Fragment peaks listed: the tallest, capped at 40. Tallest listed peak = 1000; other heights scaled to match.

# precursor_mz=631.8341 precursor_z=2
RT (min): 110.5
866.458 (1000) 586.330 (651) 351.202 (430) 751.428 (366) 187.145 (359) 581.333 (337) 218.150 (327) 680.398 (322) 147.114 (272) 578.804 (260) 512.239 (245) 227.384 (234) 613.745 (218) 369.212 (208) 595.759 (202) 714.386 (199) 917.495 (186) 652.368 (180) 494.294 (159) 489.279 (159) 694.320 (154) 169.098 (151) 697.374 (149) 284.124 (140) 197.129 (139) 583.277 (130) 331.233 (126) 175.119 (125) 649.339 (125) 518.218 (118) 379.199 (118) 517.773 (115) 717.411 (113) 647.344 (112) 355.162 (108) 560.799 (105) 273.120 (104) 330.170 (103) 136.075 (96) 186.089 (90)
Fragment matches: imm Y 136.075; y1 147.114; y2 218.150; b3 284.124; y3 331.233; b4-H2O 379.199; y4 494.294; b5 512.239; y5 581.333; b6 583.277; y6 680.398; y7 751.428; y8 866.458
Best candidate: (pyro)-QATIDAVSYLAK [99%]
Backbone bonds with an ion: 9 of 11 | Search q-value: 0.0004 | Protein match: Catabolite control protein A (ccpA, A0A0H2ZQ65) | Residues: 167-178 | Order not fixed by the main ion series: Q1-T3

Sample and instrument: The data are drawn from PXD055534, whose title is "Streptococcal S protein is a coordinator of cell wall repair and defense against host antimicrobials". Sample species: Streptococcus pneumoniae D39. Recorded for this sample: strain: D39; material: cell lysate; medium: C+Y medium; time: exponential phase (OD600 0.2); extract: GFP-Trap pull-down. The enzyme used for digestion was trypsin. Recorded on Orbitrap Exploris 480.